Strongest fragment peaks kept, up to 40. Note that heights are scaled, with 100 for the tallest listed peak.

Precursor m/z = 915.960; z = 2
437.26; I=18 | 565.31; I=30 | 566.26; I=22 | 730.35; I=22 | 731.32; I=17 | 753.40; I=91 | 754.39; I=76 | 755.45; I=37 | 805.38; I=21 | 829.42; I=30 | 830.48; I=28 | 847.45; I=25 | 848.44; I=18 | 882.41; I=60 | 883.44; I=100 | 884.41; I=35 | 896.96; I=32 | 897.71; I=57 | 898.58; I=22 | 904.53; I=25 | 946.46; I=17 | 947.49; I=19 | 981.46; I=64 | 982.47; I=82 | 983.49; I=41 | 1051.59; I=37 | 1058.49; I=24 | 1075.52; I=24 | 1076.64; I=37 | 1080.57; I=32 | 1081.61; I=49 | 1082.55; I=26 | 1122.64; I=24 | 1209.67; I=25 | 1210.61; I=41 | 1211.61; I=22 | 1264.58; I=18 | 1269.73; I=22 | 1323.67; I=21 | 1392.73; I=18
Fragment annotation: 805.38 [y7] | 904.53 [y8] | 1051.59 [y9] | 1122.64 [y10] | 1269.73 [y11]
Peptide: EVFGEFAFVTDLISEK (good, 90%)
Modified residues: none | Formula: C86H127N17O27 | Calculated monoisotopic mass: 1829.9087 Da | Share of listed intensity explained: 9% | Backbone bonds with an ion: 5 of 15 | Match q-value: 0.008 | Source protein: Homoserine dehydrogenase (SAMN02745229_03844, A0A1M6F3M6) | Protein positions: 368-383 | Species: Butyrivibrio fibrisolvens | Order not shown by the fragments: E1-E5, T10-K16

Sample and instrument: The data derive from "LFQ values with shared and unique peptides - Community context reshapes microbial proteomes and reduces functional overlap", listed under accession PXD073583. Experimental condition: medium: YCFA medium. The protease here was trypsin. The peptide ions were fragmented by CID. Fragment m/z values are accurate only to about 0.5.